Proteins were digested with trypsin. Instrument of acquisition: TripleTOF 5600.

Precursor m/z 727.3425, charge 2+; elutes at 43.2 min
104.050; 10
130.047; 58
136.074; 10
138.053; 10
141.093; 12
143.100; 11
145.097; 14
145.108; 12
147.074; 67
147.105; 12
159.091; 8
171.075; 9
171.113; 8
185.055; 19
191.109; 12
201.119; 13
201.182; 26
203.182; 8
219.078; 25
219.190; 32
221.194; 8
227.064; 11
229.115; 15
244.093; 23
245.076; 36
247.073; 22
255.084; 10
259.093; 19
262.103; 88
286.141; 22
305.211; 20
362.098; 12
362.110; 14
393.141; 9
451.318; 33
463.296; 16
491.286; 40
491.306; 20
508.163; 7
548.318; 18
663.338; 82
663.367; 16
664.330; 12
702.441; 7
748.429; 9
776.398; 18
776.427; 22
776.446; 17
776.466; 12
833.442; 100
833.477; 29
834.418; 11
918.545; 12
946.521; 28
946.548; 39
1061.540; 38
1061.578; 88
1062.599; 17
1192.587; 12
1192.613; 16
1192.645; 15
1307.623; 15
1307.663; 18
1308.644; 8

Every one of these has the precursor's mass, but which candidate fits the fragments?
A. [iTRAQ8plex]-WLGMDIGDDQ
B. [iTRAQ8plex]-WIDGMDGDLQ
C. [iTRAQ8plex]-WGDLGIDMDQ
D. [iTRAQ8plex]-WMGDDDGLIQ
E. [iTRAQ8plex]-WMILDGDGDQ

The answer is [iTRAQ8plex]-WGDLGIDMDQ, option C. The b and y ion matches total 5 for A, 4 for B, 13 for C, 3 for D and 5 for E.

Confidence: 0.99
Assigned peaks: {"104.050": "immonium M", "130.047": "y1-NH3", "147.074": "y1", "159.091": "immonium W", "171.113": "int LG", "219.078": "int DM-CO", "229.115": "int DL", "244.093": "y2-H2O", "245.076": "y2-NH3", "247.073": "int DM", "262.103": "y2", "305.211": "intact tag", "362.098": "int DMD", "393.141": "y3", "463.296": "a1", "491.286": "b1", "508.163": "y4", "548.318": "b2", "663.338": "b3", "748.429": "a4", "776.427": "b4", "833.442": "b5", "946.521": "b6", "1061.540": "b7", "1192.587": "b8", "1307.623": "b9"}